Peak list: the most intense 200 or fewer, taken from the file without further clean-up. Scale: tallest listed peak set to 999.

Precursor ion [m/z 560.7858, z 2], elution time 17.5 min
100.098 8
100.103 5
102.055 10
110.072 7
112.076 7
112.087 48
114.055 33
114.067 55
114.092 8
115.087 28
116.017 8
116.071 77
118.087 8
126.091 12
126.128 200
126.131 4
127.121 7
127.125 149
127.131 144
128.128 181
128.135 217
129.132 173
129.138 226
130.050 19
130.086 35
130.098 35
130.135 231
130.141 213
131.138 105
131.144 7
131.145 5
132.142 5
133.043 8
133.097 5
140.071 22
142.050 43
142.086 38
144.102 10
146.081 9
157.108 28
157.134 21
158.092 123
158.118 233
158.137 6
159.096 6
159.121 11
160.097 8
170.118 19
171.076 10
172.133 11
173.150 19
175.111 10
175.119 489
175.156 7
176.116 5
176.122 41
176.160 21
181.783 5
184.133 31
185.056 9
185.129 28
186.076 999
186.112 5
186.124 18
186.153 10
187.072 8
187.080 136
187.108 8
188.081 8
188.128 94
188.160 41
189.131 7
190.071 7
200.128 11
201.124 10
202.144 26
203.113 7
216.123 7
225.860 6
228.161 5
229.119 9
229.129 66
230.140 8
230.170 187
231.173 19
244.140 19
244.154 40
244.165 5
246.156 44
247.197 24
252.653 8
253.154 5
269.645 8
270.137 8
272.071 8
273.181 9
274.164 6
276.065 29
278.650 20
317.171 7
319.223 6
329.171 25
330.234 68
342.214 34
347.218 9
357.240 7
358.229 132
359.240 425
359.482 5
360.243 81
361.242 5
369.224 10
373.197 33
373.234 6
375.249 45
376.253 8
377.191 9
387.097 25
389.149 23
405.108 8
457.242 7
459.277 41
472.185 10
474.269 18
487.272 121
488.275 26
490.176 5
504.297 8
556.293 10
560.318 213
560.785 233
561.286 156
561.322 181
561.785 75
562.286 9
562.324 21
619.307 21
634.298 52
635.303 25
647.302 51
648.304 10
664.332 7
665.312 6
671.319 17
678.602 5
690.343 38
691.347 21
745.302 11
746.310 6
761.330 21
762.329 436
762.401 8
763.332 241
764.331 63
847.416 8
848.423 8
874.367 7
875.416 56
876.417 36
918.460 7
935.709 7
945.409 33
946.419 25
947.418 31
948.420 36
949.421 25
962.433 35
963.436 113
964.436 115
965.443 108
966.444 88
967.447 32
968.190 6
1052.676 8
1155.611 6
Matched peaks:
175.119	y1 +R
246.156	y2 +A
359.240	y3 +I
474.269	y4 +D
634.298	y5 +C(cam)
358.229	b1 +(tmt)-Q
487.272	b2 +E
647.302	b3 +C(cam)
762.329	b4 +D
875.416	b5 +I
157.108	y1-H2O
158.092	y1-NH3
229.129	y2-NH3
342.214	y3-NH3
457.242	y4-NH3
745.302	b4-NH3
330.234	a1
459.277	a2
619.307	a3
847.416	a5
560.785	prec++
157.134	internal IA-CO
185.129	internal IA
201.124	internal DI-CO
229.119	internal DI
276.065	internal C(cam)D
387.097	internal EC(cam)D-H2O
389.149	internal C(cam)DI
405.108	internal EC(cam)D
102.055	Imm-E
112.087	Imm-R-NH3
133.043	Imm-C(cam)
230.170	tag ion
126.128	reporter ion
126.131	reporter ion
127.121	reporter ion
127.125	reporter ion
127.131	reporter ion
128.128	reporter ion
128.135	reporter ion
129.132	reporter ion
129.138	reporter ion
130.135	reporter ion
130.141	reporter ion
131.138	reporter ion
131.144	reporter ion
131.145	reporter ion
132.142	reporter ion iso1
158.137	internal IA-CO iso1
159.096	y1-NH3 iso1
176.122	y1 iso1
231.173	tag ion iso1
360.243	y3 iso1
488.275	b2 iso1
561.286	prec++ iso1
561.785	prec++ iso2
562.286	prec++ iso3
635.303	y5 iso1
648.304	b3 iso1
746.310	b4-NH3 iso1
763.332	b4 iso1
764.331	b4 iso2
848.423	a5 iso1
876.417	b5 iso1
Ranked matches: {"(tmt)-QEC(cam)DIAR": "very strong"}
Modifications: a TMT 6/10/11-plex tag on the N-terminus and carbamidomethylation on C3
Formula: C42[13C]4H78N13[15N]O16S
Intensity explained: 59%
Protein match: Junctophilin-1 (Jph1, Q9ET80)
Species: Mus musculus
Neutral mass: 1119.557 Da
Residues whose order the peaks leave open: none

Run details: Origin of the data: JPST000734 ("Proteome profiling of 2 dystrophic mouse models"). Source organism: Mus musculus. Digestion protease: trypsin. The instrument was Q Exactive, and the fragmentation method was HCD.